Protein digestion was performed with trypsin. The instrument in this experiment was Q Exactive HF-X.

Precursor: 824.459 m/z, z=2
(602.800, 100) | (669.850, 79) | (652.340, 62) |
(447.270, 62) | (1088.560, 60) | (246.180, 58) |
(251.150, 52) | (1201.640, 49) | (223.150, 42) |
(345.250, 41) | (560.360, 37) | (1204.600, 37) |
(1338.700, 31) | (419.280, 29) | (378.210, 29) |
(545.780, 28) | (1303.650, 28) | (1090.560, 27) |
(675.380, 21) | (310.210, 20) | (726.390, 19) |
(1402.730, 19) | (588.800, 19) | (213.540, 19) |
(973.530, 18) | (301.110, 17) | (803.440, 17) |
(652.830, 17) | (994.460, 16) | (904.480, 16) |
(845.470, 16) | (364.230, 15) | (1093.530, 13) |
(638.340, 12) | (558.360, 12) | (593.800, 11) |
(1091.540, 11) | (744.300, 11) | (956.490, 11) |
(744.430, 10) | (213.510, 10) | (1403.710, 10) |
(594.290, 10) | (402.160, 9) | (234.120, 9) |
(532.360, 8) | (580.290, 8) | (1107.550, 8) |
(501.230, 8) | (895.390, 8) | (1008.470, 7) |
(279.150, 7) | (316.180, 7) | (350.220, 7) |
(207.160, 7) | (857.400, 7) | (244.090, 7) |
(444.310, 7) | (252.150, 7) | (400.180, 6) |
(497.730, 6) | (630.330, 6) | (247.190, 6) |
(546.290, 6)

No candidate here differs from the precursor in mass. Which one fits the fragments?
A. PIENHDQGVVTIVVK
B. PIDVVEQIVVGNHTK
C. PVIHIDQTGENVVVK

Answer: C (PVIHIDQTGENVVVK). Matching b and y ions: 5 for A, 0 for B and 25 for C.

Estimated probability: 99%
Ions assigned: 244.09 (internal DQ) | 246.18 (y2) | 251.15 (internal IH) | 310.21 (b3) | 345.25 (y3) | 350.22 (internal VIH) | 400.18 (internal GENV) | 402.16 (internal DQTG) | 444.31 (y4) | 447.27 (b4) | 532.36 (a5) | 545.78 (b10++) | 558.36 (y5) | 560.36 (b5) | 593.80 (b11-H2O++) | 594.29 (b11-NH3++) | 602.80 (b11++) | 652.34 (b12++) | 669.85 (y12++) | 675.38 (b6) | 726.39 (y13++) | 744.43 (y7) | 803.44 (b7) | 845.47 (y8) | 904.48 (b8) | 956.49 (y9-NH3) | 973.53 (y9) | 1088.56 (y10) | 1090.56 (b10) | 1201.64 (y11) | 1204.60 (b11) | 1303.65 (b12) | 1338.70 (y12) | 1402.73 (b13)